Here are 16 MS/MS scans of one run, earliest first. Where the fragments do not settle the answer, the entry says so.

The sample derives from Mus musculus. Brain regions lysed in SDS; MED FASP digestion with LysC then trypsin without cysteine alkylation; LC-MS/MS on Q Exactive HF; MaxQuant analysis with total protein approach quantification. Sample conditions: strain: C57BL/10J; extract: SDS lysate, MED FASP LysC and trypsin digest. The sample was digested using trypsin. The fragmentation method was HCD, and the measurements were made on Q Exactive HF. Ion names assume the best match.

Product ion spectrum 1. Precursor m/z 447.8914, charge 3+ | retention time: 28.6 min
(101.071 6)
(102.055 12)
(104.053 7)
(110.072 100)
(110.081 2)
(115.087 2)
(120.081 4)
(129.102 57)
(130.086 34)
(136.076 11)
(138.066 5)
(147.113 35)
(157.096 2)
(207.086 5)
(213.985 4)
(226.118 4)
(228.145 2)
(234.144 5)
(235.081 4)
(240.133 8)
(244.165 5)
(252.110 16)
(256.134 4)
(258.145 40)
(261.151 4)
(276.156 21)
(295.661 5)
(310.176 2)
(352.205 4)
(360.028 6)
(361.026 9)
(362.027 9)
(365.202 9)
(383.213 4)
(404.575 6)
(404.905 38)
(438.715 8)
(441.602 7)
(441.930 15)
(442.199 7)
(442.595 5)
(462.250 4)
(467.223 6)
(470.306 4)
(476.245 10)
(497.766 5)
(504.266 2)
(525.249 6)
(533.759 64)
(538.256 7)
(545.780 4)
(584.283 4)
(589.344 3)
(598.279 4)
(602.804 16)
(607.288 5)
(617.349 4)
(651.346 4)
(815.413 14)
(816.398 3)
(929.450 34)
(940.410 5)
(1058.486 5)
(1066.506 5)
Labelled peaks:
147.113 y1 +K
276.156 y2 +E
545.780 y9^2
602.804 y10^2 +N
252.110 b2 +HN
261.151 b4^2 +IR
383.213 b6^2 +LM
476.245 b8^2 +GE
1066.506 b9 +D
533.759 b9^2
598.279 b10^2 +E
129.102 y1-H2O
130.086 y1-NH3
258.145 y2-H2O
235.081 b2-NH3
504.266 b4-NH3
617.349 b5-NH3
525.249 b9-NH3^2
102.055 imm. E
104.053 imm. M
110.072 imm. H
Call: HNIRLMGEDEK 0.99
Modifications: none | Protein match: Prefoldin subunit 2 (Pfdn2, O70591) | Organism: Mus musculus

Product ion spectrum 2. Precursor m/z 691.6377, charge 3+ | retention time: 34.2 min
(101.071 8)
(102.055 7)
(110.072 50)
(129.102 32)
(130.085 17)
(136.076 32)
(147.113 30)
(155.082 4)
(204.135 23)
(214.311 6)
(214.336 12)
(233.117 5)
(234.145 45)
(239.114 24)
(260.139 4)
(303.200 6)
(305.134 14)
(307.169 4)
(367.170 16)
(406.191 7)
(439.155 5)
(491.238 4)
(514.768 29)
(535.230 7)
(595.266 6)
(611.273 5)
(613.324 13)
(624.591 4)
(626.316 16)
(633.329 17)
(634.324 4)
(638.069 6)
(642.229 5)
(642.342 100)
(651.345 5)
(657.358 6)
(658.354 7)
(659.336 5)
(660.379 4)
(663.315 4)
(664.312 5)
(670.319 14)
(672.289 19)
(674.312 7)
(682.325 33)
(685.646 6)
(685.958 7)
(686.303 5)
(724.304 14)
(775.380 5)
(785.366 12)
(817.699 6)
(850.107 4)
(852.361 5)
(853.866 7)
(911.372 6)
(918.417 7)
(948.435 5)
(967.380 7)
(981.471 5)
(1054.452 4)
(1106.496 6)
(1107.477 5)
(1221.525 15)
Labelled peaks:
147.113 y1 +K
234.145 y2 +S
406.191 y4 +GD
535.230 y5 +E
672.289 y6 +H
785.366 y7 +L
948.435 y8 +Y
1106.496 y10 +GT
1221.525 y11 +N[+0.9840]
611.273 y11^2
853.866 y15^2
239.114 b2 +HT
367.170 b3 +Q
595.266 b5 +PM
724.304 b6 +E
852.361 b7 +Q
967.380 b8 +N[+0.9840]
129.102 y1-H2O
130.085 y1-NH3
911.372 b16-H2O^2
685.646 precursor-H2O^3
685.958 precursor-NH3^3
439.155 int HEGD
101.071 imm. Q
102.055 imm. E
110.072 imm. H
136.076 imm. Y
Call: HTQPMEQN[+0.9840]GTYLHEGDSK 0.98
Modifications: deamidation on N8 | Protein match: Dystonin (Dst, Q91ZU6) | Organism: Mus musculus

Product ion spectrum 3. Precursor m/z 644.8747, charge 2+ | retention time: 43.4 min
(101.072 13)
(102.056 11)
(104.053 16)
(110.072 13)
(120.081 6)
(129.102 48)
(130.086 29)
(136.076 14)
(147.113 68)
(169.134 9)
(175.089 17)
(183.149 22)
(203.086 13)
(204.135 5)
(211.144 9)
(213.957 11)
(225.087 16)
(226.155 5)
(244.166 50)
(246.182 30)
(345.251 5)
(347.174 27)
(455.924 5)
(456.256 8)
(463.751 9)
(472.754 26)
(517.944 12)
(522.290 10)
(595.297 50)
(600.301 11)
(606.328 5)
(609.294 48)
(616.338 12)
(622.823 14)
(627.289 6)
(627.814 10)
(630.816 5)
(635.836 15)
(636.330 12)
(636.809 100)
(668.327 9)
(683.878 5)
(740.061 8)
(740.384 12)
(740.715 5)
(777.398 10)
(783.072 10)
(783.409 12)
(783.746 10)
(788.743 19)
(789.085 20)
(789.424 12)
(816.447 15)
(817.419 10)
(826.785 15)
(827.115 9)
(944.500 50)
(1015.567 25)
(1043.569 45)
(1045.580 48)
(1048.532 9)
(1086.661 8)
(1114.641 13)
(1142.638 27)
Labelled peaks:
147.113 y1 +K
246.182 y2 +V
345.251 y3 +V
1086.661 y10
203.086 b2 +MA
816.447 b8
944.500 b9 +Q
472.754 b9^2
1043.569 b10 +V
522.290 b10^2
1142.638 b11 +V
129.102 y1-H2O
130.086 y1-NH3
463.751 b9-H2O^2
175.089 a2
1114.641 a11
101.072 imm. Q
104.053 imm. M
Call: MASATRVVQVVK 0.70 or something else 0.30

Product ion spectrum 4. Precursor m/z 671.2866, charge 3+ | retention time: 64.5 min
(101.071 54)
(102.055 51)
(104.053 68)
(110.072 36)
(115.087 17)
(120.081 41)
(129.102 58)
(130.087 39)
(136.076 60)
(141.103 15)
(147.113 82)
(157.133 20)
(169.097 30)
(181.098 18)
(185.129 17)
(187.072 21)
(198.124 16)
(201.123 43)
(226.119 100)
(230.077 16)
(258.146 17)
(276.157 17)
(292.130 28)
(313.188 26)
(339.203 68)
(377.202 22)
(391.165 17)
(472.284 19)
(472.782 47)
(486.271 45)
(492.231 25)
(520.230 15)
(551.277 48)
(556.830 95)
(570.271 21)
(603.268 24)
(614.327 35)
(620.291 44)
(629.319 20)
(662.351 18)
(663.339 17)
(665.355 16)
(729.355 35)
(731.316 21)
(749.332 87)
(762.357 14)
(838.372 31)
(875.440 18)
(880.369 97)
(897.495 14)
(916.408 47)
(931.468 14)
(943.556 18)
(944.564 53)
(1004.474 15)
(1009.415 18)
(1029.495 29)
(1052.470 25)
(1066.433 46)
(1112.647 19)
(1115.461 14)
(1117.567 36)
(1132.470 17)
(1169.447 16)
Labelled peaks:
147.113 y1 +K
276.157 y2 +E
377.202 y3 +T
492.231 y4 +D
620.291 y5 +Q
749.332 y6 +E
880.369 y7 +M
1009.415 y8 +E
1066.433 y9 +G
1169.447 y10 +C
226.119 b2 +PQ
339.203 b3 +L
486.271 b4 +F
614.327 b5 +Q
729.355 b6 +D
1132.470 b10
129.102 y1-H2O
130.087 y1-NH3
258.146 y2-H2O
603.268 y5-NH3
731.316 y6-H2O
1115.461 b10-NH3
198.124 a2
187.072 int GE
230.077 int DN
101.071 imm. Q
102.055 imm. E
104.053 imm. M
120.081 imm. F
Call: PQLFQDNCGEMEQDTEK 0.99
Modifications: none | Protein match: Endonuclease domain-containing 1 protein (Endod1, Q8C522) | Organism: Mus musculus

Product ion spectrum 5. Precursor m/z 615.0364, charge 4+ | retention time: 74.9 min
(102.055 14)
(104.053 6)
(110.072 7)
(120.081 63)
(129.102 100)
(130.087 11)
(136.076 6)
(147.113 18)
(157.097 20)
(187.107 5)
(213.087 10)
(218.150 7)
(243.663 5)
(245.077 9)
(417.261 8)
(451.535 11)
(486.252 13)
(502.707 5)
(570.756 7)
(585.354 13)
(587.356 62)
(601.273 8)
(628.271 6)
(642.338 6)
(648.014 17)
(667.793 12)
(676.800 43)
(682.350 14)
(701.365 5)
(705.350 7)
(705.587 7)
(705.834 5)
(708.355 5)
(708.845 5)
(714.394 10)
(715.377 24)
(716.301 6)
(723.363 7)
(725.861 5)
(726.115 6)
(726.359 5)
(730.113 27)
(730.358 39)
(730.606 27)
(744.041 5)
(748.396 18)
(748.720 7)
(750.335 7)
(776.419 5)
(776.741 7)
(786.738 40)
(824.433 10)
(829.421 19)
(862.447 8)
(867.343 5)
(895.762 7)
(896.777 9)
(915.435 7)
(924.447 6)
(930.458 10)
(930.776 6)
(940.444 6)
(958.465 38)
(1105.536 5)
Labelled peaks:
147.113 y1 +K
218.150 y2 +A
486.252 y4 +HM
570.756 y10^2
628.271 y11^2 +D
676.800 y12^2 +P
451.535 y12^3
750.335 y13^2 +F
417.261 b3 +LRF
585.354 b5 +PA
714.394 b6 +E
829.421 b7 +D
958.465 b8 +E
1105.536 b9 +F
708.845 b12^2 +PDV
129.102 y1-H2O
130.087 y1-NH3
667.793 y12-H2O^2
940.444 b8-H2O
102.055 imm. E
104.053 imm. M
110.072 imm. H
120.081 imm. F
Call: LRFPAEDEFPDVSSH[+15.9949]NNHMAK 0.45 or LRFPAEDEFPDVSSHNNHM[+15.9949]AK 0.25 or something else 0.30

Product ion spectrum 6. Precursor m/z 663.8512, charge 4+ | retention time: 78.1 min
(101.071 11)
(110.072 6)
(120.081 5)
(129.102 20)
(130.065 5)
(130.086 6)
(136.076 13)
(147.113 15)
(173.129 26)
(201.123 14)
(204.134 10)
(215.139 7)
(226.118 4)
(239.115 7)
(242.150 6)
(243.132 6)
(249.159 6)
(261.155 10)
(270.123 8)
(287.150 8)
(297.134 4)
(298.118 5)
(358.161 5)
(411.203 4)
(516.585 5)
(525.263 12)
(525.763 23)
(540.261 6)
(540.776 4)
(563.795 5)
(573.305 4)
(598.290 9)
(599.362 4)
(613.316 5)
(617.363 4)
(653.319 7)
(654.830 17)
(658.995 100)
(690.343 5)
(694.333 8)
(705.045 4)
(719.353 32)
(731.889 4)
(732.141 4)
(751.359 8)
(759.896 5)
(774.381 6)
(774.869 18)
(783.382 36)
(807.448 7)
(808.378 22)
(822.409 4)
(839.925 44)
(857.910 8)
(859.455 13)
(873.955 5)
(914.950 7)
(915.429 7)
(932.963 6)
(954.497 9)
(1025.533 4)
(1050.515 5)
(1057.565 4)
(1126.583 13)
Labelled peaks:
147.113 y1 +K
204.134 y2 +G
859.455 y15^2
573.305 y15^3
705.045 y19^3
239.115 b2 +TH
540.261 b5 +GML
694.333 b7 +PG
129.102 y1-H2O
130.086 y1-NH3
101.071 imm. Q
110.072 imm. H
136.076 imm. Y
Call: THGMLPGLQPYSHYALNVRVVN[+0.9840]GK 0.75 or THGMLPGLQPYSHYALN[+0.9840]VRVVNGK 0.10 or something else 0.15
Protein match: Neuronal cell adhesion molecule (Nrcam, Q810U4) | Organism: Mus musculus

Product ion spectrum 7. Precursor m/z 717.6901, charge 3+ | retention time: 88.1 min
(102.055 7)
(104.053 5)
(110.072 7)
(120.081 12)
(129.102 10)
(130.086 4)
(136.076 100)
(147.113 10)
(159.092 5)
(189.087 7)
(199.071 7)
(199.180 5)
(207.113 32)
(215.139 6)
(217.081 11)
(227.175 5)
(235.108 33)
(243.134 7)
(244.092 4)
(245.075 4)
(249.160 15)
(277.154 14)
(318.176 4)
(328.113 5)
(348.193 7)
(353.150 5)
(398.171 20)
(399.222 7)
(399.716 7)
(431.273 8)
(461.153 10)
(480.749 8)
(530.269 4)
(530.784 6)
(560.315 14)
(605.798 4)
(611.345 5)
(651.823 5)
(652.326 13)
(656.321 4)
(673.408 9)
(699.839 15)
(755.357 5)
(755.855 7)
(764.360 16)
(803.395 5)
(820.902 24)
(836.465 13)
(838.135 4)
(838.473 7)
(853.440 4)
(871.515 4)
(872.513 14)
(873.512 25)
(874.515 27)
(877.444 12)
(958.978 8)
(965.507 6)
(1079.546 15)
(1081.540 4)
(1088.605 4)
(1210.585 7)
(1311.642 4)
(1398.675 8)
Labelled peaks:
147.113 y1 +K
431.273 y3 +QR
560.315 y4 +E
836.465 y6 +YI
965.507 y7 +E
1079.546 y8 +N
1210.585 y9 +M
605.798 y9^2
1311.642 y10 +T
656.321 y10^2
1398.675 y11 +S
699.839 y11^2
764.360 y12^2 +E
820.902 y13^2 +L
877.444 y14^2 +L
958.978 y15^2 +Y
235.108 b2 +YA
398.171 b3 +Y
129.102 y1-H2O
130.086 y1-NH3
755.357 y12-H2O^2
755.855 y12-NH3^2
207.113 a2
189.087 int ST
199.071 int ES-H2O
199.180 int LL-CO
215.139 int LE-CO
217.081 int ES
227.175 int LL
243.134 int LE
244.092 int NE
249.160 int YL-CO
277.154 int YL
348.193 int AYL
102.055 imm. E
104.053 imm. M
136.076 imm. Y
Call: YAYLLESTMNEYIEQRK 0.99
Modifications: none

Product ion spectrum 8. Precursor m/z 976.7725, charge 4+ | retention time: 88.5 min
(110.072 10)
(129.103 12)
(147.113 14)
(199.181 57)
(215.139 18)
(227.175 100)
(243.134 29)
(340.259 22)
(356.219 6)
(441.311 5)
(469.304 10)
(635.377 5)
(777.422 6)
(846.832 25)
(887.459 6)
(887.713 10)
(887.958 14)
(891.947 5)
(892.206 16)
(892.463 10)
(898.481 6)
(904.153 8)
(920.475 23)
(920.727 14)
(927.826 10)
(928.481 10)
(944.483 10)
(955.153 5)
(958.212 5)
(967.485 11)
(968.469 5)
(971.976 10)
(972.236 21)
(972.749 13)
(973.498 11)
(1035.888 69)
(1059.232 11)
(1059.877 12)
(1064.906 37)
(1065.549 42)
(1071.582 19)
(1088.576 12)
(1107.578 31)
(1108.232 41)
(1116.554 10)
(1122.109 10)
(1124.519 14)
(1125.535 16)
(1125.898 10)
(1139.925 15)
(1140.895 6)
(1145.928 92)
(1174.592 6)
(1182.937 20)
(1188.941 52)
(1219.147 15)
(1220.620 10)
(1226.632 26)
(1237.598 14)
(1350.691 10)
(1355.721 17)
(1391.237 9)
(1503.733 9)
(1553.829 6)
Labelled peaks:
147.113 y1 +K
1071.582 y20^2
1122.109 y21^2 +T
1219.147 y23^2 +GH
1355.721 y26^2 +TTA
904.153 y26^3
1391.237 y27^2 +A
927.826 y27^3
1035.888 y30^3 +PNL
1064.906 y31^3 +S
1088.576 y32^3 +A
1107.578 y33^3 +G
1145.928 y34^3 +N[+0.9840]
1188.941 y35^3 +E
1226.632 y36^3 +L
227.175 b2 +LL
340.259 b3 +L
469.304 b4 +E
129.103 y1-H2O
199.181 a2
441.311 a4
215.139 int LE-CO
243.134 int LE
356.219 int LLE
110.072 imm. H
Call: LLLEN[+0.9840]GASPNLATTAGHTPLHTAAREGHVDTALALLEK 0.60 or LLLENGASPN[+0.9840]LATTAGHTPLHTAAREGHVDTALALLEK 0.25 or something else 0.15
Protein match: Ankyrin-1 (Ank1, Q02357) | Organism: Mus musculus

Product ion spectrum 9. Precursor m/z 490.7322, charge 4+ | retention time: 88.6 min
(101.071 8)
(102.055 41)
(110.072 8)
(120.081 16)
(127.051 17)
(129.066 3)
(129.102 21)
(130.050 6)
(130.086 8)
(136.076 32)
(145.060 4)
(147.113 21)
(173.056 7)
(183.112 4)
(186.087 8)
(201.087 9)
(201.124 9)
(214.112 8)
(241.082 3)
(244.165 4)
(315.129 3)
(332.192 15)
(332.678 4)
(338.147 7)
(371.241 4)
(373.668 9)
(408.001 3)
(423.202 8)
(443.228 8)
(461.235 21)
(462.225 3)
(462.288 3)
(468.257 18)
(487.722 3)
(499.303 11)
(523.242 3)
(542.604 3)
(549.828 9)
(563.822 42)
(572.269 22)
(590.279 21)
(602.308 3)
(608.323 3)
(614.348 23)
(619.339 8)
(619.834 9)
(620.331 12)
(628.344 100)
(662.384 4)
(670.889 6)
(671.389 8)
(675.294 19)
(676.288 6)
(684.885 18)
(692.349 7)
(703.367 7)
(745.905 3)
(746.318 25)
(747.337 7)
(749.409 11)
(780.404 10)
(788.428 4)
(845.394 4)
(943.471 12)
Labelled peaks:
147.113 y1 +K
572.269 y5
675.294 y6 +C
338.147 y6^2
746.318 y7 +A
373.668 y7^2
845.394 y8 +V
423.202 y8^2
487.722 y9^2 +E
523.242 y10^2 +A
173.056 b2 +GD
129.102 y1-H2O
130.086 y1-NH3
145.060 a2
102.055 imm. E
120.081 imm. F
136.076 imm. Y
Call: GDYFRYLAEVACGD[-18.0106]DRK 0.45 or GDYFRYLAEVACGDD[-18.0106]RK 0.45 or something else 0.10
Protein match: 14-3-3 protein theta (Ywhaq, P68254) | Organism: Mus musculus

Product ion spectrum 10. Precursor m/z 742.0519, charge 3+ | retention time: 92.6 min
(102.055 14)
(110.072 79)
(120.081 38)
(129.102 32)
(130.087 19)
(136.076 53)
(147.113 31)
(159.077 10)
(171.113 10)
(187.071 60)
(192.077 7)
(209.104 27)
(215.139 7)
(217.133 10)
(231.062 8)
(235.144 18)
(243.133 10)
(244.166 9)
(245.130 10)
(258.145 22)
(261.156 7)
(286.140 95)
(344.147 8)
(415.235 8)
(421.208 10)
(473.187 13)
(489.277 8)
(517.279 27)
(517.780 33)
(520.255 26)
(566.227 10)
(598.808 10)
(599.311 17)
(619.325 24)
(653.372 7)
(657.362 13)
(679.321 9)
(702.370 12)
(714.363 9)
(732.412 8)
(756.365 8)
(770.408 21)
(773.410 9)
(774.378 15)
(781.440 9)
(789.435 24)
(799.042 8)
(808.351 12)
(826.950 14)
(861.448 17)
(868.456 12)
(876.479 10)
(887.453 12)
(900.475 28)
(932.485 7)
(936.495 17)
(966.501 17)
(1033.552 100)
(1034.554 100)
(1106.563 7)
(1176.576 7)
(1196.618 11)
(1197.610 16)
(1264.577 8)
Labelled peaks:
653.372 y5
781.440 y6 +Q
1176.576 y9 +EEH
770.408 y12^2 +HLI
826.950 y13^2 +I
876.479 y14^2 +V
231.062 b2 +DD
344.147 b3 +L
473.187 b4 +E
900.475 y7-H2O
932.485 y15-NH3^2
102.055 imm. E
110.072 imm. H
Call: DDLEVIHLIEEHQLVREH 0.90
Modifications: none | Protein match: RNA-binding protein Ro60 (RO60, O08848) | Organism: Mus musculus

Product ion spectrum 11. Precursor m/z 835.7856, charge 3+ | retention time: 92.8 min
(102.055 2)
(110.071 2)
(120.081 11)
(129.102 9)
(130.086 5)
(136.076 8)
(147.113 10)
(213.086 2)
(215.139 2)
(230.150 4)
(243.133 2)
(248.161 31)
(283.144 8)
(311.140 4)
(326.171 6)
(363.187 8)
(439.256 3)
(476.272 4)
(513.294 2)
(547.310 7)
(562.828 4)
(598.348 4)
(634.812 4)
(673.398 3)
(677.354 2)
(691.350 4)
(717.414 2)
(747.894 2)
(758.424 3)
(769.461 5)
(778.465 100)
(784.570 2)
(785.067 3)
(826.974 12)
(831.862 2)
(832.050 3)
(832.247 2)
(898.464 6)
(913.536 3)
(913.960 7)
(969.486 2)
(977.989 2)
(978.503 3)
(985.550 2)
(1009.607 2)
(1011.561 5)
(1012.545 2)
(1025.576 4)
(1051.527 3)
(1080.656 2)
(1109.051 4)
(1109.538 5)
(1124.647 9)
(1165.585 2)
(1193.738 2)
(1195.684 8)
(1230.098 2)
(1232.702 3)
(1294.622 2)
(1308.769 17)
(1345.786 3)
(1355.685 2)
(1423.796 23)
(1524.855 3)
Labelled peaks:
147.113 y1 +K
898.464 y9
1011.561 y10 +I
1124.647 y11 +L
562.828 y11^2
634.812 b11^2
691.350 b12^2 +L
747.894 b13^2 +L
129.102 y1-H2O
130.086 y1-NH3
102.055 imm. E
110.071 imm. H
120.081 imm. F
Call: FRGHLDNISNNLLIGAINIEN[-17.0265]GK 0.20 or FRGHLDNISNNLLIGAIN[-17.0265]IENGK 0.15 or something else 0.65

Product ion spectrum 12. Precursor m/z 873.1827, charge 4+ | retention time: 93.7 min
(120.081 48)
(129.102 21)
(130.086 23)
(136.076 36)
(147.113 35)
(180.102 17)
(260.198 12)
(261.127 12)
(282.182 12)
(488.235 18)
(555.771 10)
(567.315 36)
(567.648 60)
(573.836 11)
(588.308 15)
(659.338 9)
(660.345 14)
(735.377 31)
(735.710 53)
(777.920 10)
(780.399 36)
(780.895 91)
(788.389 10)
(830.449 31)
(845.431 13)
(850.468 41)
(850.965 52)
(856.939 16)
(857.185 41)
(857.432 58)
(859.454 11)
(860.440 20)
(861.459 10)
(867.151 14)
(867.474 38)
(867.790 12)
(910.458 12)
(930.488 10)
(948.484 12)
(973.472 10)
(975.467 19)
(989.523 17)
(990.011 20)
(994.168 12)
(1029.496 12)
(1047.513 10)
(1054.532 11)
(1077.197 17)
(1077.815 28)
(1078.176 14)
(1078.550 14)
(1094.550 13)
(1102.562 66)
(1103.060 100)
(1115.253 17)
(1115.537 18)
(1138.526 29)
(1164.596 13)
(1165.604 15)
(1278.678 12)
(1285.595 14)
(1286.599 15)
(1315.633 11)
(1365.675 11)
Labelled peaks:
147.113 y1 +K
260.198 y2 +L
573.836 y10^2
850.468 y15^2
567.315 y15^3
989.523 y17^2 +YD
1102.562 y19^2 +PE
735.377 y19^3
261.127 b2 +IM[+15.9949]
860.440 b7
975.467 b8 +D
488.235 b8^2
1138.526 b9 +Y
1285.595 b10 +F
129.102 y1-H2O
130.086 y1-NH3
120.081 imm. F
136.076 imm. Y
567.648 y15^3 isotope
735.710 y19^3 isotope
850.965 y15^2 isotope
1103.060 y19^2 isotope
1286.599 b10 isotope
Call: IM[+15.9949]YSHLVDYFPEYDGPQRDAQAAREFILK as its M+1 isotope 0.55 or IM[+15.9949]YSHLVDYFPEYDGPQ[+0.9840]RDAQAAREFILK 0.20 or IM[+15.9949]YSHLVDYFPEYDGPQRDAQ[+0.9840]AAREFILK 0.05 or something else 0.20
Protein match: Guanine nucleotide-binding protein G(q) subunit alpha (Gnaq, P21279) | Organism: Mus musculus

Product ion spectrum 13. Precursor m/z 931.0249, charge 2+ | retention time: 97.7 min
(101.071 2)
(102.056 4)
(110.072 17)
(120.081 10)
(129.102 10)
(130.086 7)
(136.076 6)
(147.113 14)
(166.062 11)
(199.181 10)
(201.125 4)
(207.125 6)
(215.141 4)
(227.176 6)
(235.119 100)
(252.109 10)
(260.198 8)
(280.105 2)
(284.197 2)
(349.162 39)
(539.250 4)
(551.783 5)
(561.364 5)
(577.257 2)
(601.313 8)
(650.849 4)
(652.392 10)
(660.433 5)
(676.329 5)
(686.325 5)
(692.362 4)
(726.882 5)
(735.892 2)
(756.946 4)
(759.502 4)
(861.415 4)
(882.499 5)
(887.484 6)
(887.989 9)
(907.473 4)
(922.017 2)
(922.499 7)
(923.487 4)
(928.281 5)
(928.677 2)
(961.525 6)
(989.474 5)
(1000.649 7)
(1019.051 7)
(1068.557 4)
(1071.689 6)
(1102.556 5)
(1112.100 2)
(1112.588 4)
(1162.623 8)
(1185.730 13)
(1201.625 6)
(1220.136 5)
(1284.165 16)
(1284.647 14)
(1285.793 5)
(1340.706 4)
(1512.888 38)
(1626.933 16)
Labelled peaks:
147.113 y1 +K
260.198 y2 +I
561.364 y5 +TSL
660.433 y6 +V
759.502 y7 +V
1000.649 y10 +GAI
1071.689 y11 +A
1185.730 y12 +N
1512.888 y15 +PMV
756.946 y15^2
1626.933 y16 +N
882.499 y17^2 +H
235.119 b2 +PH
349.162 b3 +N
577.257 b5 +PM
676.329 b6 +V
861.415 b8 +NA
989.474 b10 +GA
1102.556 b11 +I
551.783 b11^2
1201.625 b12 +V
601.313 b12^2
650.849 b13^2 +V
129.102 y1-H2O
130.086 y1-NH3
692.362 b14-H2O^2
735.892 b15-H2O^2
207.125 a2
922.017 precursor-H2O^2
922.499 precursor-NH3^2
199.181 int LI-CO
201.125 int VT
227.176 int LI
252.109 int HN
284.197 int AIV
110.072 imm. H
Call: PHNPMVNAGAIVVTSLIK 0.99
Modifications: none | Protein match: Glutaminase kidney isoform, mitochondrial (Gls, D3Z7P3) | Organism: Mus musculus

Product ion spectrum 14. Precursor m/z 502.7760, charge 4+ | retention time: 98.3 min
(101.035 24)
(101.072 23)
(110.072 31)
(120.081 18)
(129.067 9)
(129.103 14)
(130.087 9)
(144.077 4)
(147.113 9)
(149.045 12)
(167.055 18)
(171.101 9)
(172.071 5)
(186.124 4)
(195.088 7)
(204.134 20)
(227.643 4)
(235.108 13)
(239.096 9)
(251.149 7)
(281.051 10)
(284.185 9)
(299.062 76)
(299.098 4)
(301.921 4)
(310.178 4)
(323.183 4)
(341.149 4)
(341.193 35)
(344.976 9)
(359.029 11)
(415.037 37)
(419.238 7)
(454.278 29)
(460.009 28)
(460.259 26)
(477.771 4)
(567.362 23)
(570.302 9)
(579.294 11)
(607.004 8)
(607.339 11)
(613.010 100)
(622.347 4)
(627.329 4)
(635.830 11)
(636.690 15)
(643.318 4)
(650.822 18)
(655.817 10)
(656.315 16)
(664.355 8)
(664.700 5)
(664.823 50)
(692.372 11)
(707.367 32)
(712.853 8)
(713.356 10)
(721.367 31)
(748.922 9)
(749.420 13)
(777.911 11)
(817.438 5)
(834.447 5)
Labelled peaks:
147.113 y1 +K
204.134 y2 +G
341.193 y3 +H
171.101 y3^2
454.278 y4 +L
227.643 y4^2
567.362 y5 +L
284.185 y5^2
613.010 y16^3
460.009 y16^4
636.690 y17^3 +A
477.771 y17^4
101.035 b1 +[+43.0058]-G
172.071 b2 +A
664.823 b12^2
721.367 b13^2 +I
777.911 b14^2 +L
834.447 b15^2 +L
129.103 y1-H2O
130.087 y1-NH3
186.124 y2-H2O
323.183 y3-H2O
655.817 b12-H2O^2
656.315 b12-NH3^2
712.853 b13-NH3^2
144.077 a2
195.088 int HG
251.149 int LH
110.072 imm. H
460.259 y16^4 isotope
713.356 b13-NH3^2 isotope
Call: [+43.0058]-GAPERILDRCSSILLHGK 0.30 or something else 0.70

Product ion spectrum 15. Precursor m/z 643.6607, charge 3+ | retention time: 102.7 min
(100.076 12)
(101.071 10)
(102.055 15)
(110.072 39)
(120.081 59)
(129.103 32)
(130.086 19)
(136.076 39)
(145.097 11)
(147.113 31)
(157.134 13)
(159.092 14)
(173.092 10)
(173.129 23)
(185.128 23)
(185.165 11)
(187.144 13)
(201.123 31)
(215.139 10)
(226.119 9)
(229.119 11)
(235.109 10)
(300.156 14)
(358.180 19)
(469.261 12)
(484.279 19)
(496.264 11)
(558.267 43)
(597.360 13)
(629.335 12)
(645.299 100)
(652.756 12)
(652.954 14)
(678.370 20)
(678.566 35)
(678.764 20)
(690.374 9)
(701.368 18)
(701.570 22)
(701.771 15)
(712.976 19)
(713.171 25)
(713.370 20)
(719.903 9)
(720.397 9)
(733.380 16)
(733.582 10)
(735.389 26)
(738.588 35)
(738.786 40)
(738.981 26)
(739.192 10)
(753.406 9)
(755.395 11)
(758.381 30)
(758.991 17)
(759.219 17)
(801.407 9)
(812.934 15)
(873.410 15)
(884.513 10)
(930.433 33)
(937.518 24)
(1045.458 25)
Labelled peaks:
558.267 y4
645.299 y5 +S
758.381 y6 +L
873.410 y7 +D
930.433 y8 +G
1045.458 y9 +D
185.128 b2 +LA
484.279 b5 +VEA
597.360 b6 +L
884.513 b9 +SSL
157.134 a2
300.156 int AVE
102.055 imm. E
136.076 imm. Y
Call: LAVEALSSLDGDLSGRYY 0.99
Modifications: none | Protein match: Creatine kinase B-type (Ckb, Q04447) | Organism: Mus musculus

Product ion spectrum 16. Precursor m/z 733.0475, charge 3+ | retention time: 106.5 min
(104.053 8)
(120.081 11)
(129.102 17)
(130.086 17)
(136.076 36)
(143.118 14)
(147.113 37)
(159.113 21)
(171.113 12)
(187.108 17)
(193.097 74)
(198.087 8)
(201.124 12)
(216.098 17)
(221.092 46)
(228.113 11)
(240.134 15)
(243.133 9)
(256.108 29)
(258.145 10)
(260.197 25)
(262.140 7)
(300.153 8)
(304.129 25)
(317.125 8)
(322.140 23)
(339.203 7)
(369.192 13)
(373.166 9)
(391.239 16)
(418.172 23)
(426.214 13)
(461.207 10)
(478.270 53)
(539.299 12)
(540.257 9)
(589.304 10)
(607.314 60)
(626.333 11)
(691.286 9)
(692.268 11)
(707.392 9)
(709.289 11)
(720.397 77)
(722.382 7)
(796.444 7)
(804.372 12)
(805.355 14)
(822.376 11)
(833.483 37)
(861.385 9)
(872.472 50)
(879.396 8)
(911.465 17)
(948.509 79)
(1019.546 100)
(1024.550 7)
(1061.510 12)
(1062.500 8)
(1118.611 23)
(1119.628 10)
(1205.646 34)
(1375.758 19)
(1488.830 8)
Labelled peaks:
147.113 y1 +K
260.197 y2 +L
391.239 y3 +M
478.270 y4 +S
607.314 y5 +E
720.397 y6 +I
833.483 y7 +L
948.509 y8 +D
1019.546 y9 +A
1118.611 y10 +V
1205.646 y11 +S
1375.758 y13 +GL
1488.830 y14 +I
221.092 b2 +GY
322.140 b3 +T
709.289 b6 +NW[+15.9949]A
822.376 b7 +I
879.396 b8 +G
129.102 y1-H2O
130.086 y1-NH3
589.304 y5-H2O
872.472 y16-H2O^2
304.129 b3-H2O
418.172 b4-H2O
691.286 b6-H2O
692.268 b6-NH3
804.372 b7-H2O
805.355 b7-NH3
861.385 b8-H2O
1061.510 b10-H2O
1062.500 b10-NH3
193.097 a2
143.118 int IG-CO
159.113 int SV-CO
171.113 int IG
187.108 int SV
198.087 int TN-H2O
201.124 int LS
216.098 int TN
240.134 int GLS-H2O
243.133 int IE
258.145 int GLS
300.153 int ADL
317.125 int NW[+15.9949]
461.207 int IESM
104.053 imm. M
136.076 imm. Y
Call: GYTNW[+15.9949]AIGLSVADLIESMLK 0.75 or something else 0.25